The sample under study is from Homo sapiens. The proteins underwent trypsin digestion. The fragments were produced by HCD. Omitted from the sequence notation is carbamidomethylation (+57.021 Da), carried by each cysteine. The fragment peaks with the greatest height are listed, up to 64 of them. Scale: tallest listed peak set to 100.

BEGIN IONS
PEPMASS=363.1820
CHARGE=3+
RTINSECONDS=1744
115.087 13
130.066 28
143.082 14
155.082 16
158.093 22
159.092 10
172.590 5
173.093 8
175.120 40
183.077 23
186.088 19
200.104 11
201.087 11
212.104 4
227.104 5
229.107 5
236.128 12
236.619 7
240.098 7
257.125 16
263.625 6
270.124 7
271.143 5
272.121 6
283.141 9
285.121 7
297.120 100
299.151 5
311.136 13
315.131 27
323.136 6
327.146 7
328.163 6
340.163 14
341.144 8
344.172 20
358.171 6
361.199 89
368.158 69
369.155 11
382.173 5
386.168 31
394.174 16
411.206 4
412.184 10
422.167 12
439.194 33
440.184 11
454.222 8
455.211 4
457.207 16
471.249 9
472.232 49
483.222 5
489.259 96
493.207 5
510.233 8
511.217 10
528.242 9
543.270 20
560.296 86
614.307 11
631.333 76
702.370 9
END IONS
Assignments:
- int(AA-CO), 115.087
- int(AA), 143.082
- y1-NH3, 158.093
- imm W, 159.092
- y2-NH3^2, 172.590
- a2, 173.093
- y1, 175.120
- b2-H2O, 183.077
- int(AN), 186.088
- int(AQ), 200.104
- b2, 201.087
- y3-NH3^2, 236.619
- int(ANA), 257.125
- int(AAQ), 271.143
- b3-H2O, 297.120
- b3, 315.131
- int(ANAA), 328.163
- y2-NH3, 344.172
- a4, 358.171
- y2, 361.199
- b4-H2O, 368.158
- b4, 386.168
- b5-H2O, 439.194
- b5, 457.207
- y3-H2O, 471.249
- y3-NH3, 472.232
- y3, 489.259
- b6-H2O, 510.233
- b6-NH3, 511.217
- b6, 528.242
- y4-NH3, 543.270
- y4, 560.296
- y5-NH3, 614.307
- y5, 631.333
- y6, 702.370
Best candidate: EANAAAAQWR (very high)
Mods: none | Monoisotopic mass: 1086.5207 Da | Precursor error: +3.2 ppm | Share of listed intensity explained: 79% | Cleavages seen: 8 of 9 | Protein match: Homer protein homolog 3 (HOMER3, Q9NSC5) | Organism: Homo sapiens | Neutral mass: 1086.524 Da